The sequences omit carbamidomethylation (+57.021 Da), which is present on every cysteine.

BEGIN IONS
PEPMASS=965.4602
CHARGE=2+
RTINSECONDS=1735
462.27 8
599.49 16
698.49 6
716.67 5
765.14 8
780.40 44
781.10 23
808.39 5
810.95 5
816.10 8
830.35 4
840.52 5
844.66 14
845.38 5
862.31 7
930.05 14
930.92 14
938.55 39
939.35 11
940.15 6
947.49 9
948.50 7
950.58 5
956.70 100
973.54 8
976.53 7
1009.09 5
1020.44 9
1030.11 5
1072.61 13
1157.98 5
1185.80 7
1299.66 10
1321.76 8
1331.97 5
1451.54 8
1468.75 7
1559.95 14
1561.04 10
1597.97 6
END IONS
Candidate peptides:
#1 EIGAPYNLVCDVHETGR (99%)
Mods: only the fixed ones; Chemical formula: C82H128N24O28S; Calculated monoisotopic mass: 1928.9051 Da; Precursor error: +0.4 ppm; Share of listed intensity explained: 57%; Bonds covered: 11 of 16; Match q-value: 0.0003; From protein: Pyridoxal 5'-phosphate synthase subunit PdxS (pdxS, A0ABT5UWK1); Species: Eubacterium limosum; Residues the ladder does not order: E1-I2, P5-Y6, C10-D11, T15-R17
Annotated peaks: precursor-H2O++ = 956.70 | y13++ = 780.40 | y5 = 599.49 | y15++ = 844.66 | y13 = 1559.95 | y9 = 1072.61 | y13 iso1 = 1561.04 | y11 = 1299.66 | y14++ = 816.10 | y4 = 462.27 | y8 = 973.54 | b13 = 1468.75 | y10 = 1185.80 | y6 = 698.49 | b14 = 1597.97 | b12 = 1331.97 | b8-H2O = 840.52

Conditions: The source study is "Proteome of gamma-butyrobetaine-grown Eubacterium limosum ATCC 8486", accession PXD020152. Origin (species): Eubacterium limosum. Sample conditions: strain: ATCC 8486; genome: CP019962.1; material: cells; treatment: gamma-butyrobetaine as growth substrate; dose: 50 mM; medium: defined anaerobic low salt medium. Proteins were proteolysed with trypsin. Instrument used: Orbitrap Fusion. The fragment scans are low resolution (about ±0.5 m/z).